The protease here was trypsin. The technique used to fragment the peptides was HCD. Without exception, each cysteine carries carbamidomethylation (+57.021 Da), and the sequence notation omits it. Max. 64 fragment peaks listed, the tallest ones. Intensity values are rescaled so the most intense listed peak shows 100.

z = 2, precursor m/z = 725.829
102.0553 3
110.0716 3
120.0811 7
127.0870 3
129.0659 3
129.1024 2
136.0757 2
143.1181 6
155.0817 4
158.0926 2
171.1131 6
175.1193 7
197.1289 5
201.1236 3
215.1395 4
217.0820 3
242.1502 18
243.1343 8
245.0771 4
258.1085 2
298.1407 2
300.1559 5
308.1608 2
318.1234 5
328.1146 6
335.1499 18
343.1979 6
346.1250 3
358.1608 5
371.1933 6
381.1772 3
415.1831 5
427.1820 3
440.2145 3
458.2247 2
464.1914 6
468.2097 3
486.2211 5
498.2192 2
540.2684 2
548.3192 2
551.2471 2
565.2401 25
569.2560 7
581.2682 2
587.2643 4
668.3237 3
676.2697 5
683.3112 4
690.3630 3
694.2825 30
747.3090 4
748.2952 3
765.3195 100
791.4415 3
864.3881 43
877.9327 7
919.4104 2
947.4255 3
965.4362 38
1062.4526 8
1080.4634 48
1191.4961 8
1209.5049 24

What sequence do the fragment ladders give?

At charge 2+, a precursor m/z of 725.829 gives a neutral mass of 1449.643 Da.

Beginning at water plus a proton (19.018), read the y ions from the C-terminus:
y1 175.1193: +156.1015 = R
y2 335.1499: +160.0306 = C(+57.02)
y3 464.1914: +129.0415 = E
y4 565.2401: +101.0487 = T
y5 694.2825: +129.0424 = E
y6 765.3195: +71.0370 = A
y7 864.3881: +99.0686 = V
y8 965.4362: +101.0481 = T
y9 1080.4634: +115.0272 = a mass that would fit D
y10 1209.5049: +129.0415 = E
Final y -> MH+: 241.15 = tentatively L/I + Q, order unknown

Take a proton (1.007) as the start and read the b series from the N-terminus:
b? 129.0659: +128.0586 = tentatively Q, or A + G, order unknown
b? 242.1502: +113.0843 = L/I
b? 371.1933: +129.0431 = E
b? 486.2211: +115.0278 = a mass that would fit D
b? 587.2643: +101.0432 = T

These singly charged ions give only part of the sequence: [gap 128.0586]LE[gap 115.0278]TVAETECR. Mass does not tell L from I, so L stands for either.

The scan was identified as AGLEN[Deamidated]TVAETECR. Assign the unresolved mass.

128.0586 Da is AG, whose residues add up to 128.059.
115.0278 Da is N[Deamidated], whose residues add up to 115.027.
Peptide mass: 1449.641 Da (calculated).

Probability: 99%
Interpreted peaks:
765.3195  y(6)
1080.4634  y(9)
864.3881  y(7)
965.4362  y(8)
694.2825  y(5)
565.2401  y(4)
1209.5049  y(10)
242.1502  b(3)
335.1499  y(2)
1062.4526  y(9)-H2O
243.1343  internal LE
1191.4961  y(10)-H2O
175.1193  y(1)
569.2560  b(6)-H2O
371.1933  b(4)
464.1914  y(3)
171.1131  internal GL
343.1979  a(4)
328.1146  internal EN[Deamidated]T-H2O
143.1181  internal GL-CO
358.1608  internal LEN[Deamidated]
318.1234  y(2)-NH3
415.1831  internal GLEN[Deamidated]
676.2697  y(5)-H2O
486.2211  b(5)
300.1559  internal GLE
215.1395  internal LE-CO
245.0771  internal EN[Deamidated]
587.2643  b(6)
747.3090  y(6)-H2O
201.1236  internal TV
668.3237  b(7)-H2O
346.1250  internal EN[Deamidated]T
468.2097  b(5)-H2O
748.2952  y(6)-NH3
129.0659  b(2)
217.0820  internal N[Deamidated]T
102.0553  imm(E)
947.4255  y(8)-H2O
458.2247  a(5)
158.0926  y(1)-NH3